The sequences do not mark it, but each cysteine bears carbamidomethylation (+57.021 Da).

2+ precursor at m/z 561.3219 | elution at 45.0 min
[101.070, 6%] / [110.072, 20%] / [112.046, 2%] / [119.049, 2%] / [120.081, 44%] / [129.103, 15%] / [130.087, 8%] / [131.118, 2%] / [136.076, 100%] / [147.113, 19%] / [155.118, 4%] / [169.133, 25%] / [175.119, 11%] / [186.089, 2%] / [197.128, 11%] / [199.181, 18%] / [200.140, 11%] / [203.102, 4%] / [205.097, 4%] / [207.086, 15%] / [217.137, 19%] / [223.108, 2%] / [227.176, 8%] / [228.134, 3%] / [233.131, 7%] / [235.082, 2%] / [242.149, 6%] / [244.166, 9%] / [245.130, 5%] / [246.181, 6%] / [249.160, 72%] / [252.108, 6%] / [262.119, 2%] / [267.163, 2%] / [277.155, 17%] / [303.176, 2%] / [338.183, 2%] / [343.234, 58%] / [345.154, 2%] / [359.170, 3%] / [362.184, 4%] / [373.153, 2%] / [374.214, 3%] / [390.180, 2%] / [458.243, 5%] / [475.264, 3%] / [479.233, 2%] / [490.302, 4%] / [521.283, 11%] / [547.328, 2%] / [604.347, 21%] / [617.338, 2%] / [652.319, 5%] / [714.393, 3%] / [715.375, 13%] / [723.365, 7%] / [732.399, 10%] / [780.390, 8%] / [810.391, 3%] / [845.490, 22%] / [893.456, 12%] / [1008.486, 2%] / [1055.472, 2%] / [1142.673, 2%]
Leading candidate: YIIQGGFPVK [99%]
PTMs: none
Calculated mass: 1120.6281 Da
Precursor mass error: +1.0 ppm
Matched intensity: 71%
Bonds covered: 8 of 9
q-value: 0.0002
Annotated peaks: 101.070 is imm(Q) | 120.081 is imm(F) | 129.103 is y1-H2O | 130.087 is y1-NH3 | 136.076 is imm(Y) | 147.113 is y1 | 169.133 is PV-CO internal | 186.089 is QG internal | 197.128 is PV internal | 199.181 is II-CO internal | 205.097 is GF internal | 227.176 is II internal | 242.149 is IQ internal | 245.130 is FP internal | 246.181 is y2 | 249.160 is a2 | 262.119 is GGF internal | 277.155 is b2 | 343.234 is y3 | 359.170 is GGFP internal | 390.180 is QGGF internal | 490.302 is y4 | 547.328 is y5 | 604.347 is y6 | 715.375 is y7-NH3 | 732.399 is y7 | 845.490 is y8
Likely co-fragmented peptide: M[+15.9949]IINHNMSAMFAQR, 3+, precursor 560.60. Ions: 175.119 is y1 | 303.176 is y2 | 374.214 is b3 | 521.283 is y4 | 723.365 is y6 | 810.391 is y7 | 1055.472 is y9

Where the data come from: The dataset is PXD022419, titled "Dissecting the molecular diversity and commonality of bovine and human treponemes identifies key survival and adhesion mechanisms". Experimental condition: organism: Treponema pedis; material: cell pellet. The protein sample was treated with trypsin for digestion. MS used: Q Exactive.